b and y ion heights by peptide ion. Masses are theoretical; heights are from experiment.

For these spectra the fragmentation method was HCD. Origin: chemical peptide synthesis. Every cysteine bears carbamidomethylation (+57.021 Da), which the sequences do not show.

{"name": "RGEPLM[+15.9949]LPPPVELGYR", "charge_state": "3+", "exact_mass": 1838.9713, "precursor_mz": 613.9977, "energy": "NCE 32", "productMz": [1140.641,1027.557,930.504,910.482,833.452,833.437,813.429,736.399,700.345,637.330,553.309,514.282,508.288,504.271,465.756,455.744,440.225,417.229,407.218,395.204,350.676,343.172,277.158,175.119], "rel_int": [10,99,100,2,72,72,67,9,84,13,72,62,9,2,76,5,11,15,5,5,56,10,9,5], "label": ["y10","y9","y8","b8","y7","b15++","b7","y6","b6","y5","b5","y9++","y4","b9++","y8++","b8++","b4","y7++","b7++","y3","b6++","b3","b5++","y1"]}

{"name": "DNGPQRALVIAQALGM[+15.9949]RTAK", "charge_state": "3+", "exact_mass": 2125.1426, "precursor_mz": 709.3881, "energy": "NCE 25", "productMz": [1175.656,1062.572,991.535,990.526,955.007,951.501,863.477,852.432,807.977,792.440,679.356,667.862,632.344,622.334,588.332,568.315,532.796,531.790,496.271,476.254,396.723,287.099,218.150,147.113], "rel_int": [22,37,54,65,28,70,70,23,66,62,95,69,50,21,28,65,77,28,17,71,26,19,21,100], "label": ["y11","y10","y9","b19++","b18++","b9","y8","b8","y15++","y7","y6","b13++","b12++","y5","y11++","b11++","b10++","y10++","y9++","b9++","y7++","b3","y2","y1"]}

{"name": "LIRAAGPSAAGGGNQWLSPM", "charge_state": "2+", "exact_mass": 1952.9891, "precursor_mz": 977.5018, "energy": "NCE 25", "productMz": [1707.893,1620.860,1507.776,1429.653,1372.631,1321.697,1193.639,1117.510,1079.596,1046.472,1022.574,965.553,908.531,902.976,854.450,837.494,810.934,766.457,761.365,754.392,661.352,633.307,597.323,582.372,540.301,525.351,454.314,447.227,383.277,334.143,247.111,227.175,150.058], "rel_int": [32,24,11,3,2,12,5,1,3,3,3,5,14,1,28,8,18,3,1,29,14,3,2,7,1,11,3,1,5,39,100,2,2], "label": ["b18","b17","b16","y15","y14","b15","b14","y11","b13","y10","b12","b11","b10","b19++","b18++","b9","b17++","b8","y6","b16++","b15++","y5","b14++","b6","b13++","b5","b4","y4","b3","y3","y2","b2","y1"]}

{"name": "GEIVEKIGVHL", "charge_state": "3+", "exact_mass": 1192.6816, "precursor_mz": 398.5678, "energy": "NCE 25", "productMz": [894.541,795.472,666.430,538.335,504.316,447.774,425.251,398.240,368.229,333.719,300.155,269.161,187.071,132.102], "rel_int": [10,34,17,17,100,93,22,15,5,7,7,15,44,10], "label": ["y8","y7","y6","y5","y9++","y8++","y4","y7++","y3","y6++","b3","y2","b2","y1"]}

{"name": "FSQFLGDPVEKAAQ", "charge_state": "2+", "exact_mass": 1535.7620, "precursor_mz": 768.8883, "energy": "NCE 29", "productMz": [1390.700,1389.701,1319.663,1302.669,1248.626,1174.610,1120.531,1027.542,991.488,914.458,857.436,795.367,742.409,695.854,695.354,680.340,660.335,651.838,623.319,587.809,546.288,514.275,510.235,429.222,417.246,371.708,363.166,289.151,235.108,218.114,147.076], "rel_int": [15,3,9,3,2,29,6,39,7,71,12,14,100,5,2,5,6,4,17,2,23,1,24,3,28,3,60,5,13,16,42], "label": ["b13","y13","b12","y12","b11","y11","b10","y10","b9","y9","y8","b7","y7","b13++","y13++","b6","b12++","y12++","b5","y11++","y5","y10++","b4","y8++","y4","y7++","b3","y3","b2","y2","y1"]}